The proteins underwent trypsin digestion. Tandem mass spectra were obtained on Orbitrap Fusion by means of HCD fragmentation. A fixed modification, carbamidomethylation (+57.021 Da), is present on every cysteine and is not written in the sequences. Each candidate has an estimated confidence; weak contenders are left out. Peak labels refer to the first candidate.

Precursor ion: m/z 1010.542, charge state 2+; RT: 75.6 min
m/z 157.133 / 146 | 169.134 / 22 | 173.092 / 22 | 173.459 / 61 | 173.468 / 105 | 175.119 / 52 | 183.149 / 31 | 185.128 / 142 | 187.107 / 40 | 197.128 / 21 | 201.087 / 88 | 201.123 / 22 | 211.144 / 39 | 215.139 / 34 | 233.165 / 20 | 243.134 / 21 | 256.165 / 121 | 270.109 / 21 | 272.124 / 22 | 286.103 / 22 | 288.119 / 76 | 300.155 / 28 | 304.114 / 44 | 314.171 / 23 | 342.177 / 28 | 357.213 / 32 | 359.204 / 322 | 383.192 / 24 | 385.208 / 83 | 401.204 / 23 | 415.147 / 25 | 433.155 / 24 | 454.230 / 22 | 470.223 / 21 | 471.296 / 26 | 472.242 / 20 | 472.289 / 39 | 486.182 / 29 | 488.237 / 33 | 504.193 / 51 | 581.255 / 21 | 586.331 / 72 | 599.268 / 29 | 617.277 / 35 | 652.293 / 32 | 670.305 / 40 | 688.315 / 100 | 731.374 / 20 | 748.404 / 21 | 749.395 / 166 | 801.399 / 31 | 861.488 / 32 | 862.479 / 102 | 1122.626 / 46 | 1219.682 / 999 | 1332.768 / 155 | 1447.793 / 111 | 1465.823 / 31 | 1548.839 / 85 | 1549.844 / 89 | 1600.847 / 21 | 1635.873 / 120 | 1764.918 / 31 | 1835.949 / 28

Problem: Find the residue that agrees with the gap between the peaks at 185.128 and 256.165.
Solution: With a residue mass of 71.037, alanine (A) matches the gap of 71.037.

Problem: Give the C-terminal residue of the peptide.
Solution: Arginine [R].

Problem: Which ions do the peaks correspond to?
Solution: a2 (157.133) | int. AE-CO (173.092) | y1 (175.119) | int. LP-CO (183.149) | b2 (185.128) | int. AE (201.087) | int. LP (211.144) | b3 (256.165) | int. AES-H2O (270.109) | int. STD-H2O (286.103) | int. AES (288.119) | int. STD (304.114) | int. IAE (314.171) | y3-NH3 (342.177) | a4 (357.213) | y3 (359.204) | b4 (385.208) | int. IAES (401.204) | int. ESTD (433.155) | b5-H2O (454.230) | int. LPIF (471.296) | b5 (472.242) | y4 (472.289) | y5 (586.331) | b7-H2O (670.305) | b7 (688.315) | int. PIFLYN (748.404) | y6 (749.395) | b8 (801.399) | y7 (862.479) | y9 (1122.626) | y10 (1219.682) | y11 (1332.768) | y12 (1447.793) | y13 (1548.839) | y13 isotope (1549.844) | y14 (1635.873) | y15 (1764.918) | y16 (1835.949)

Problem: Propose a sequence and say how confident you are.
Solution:
#1 AIAESTDLPIFLYNIPSR 99%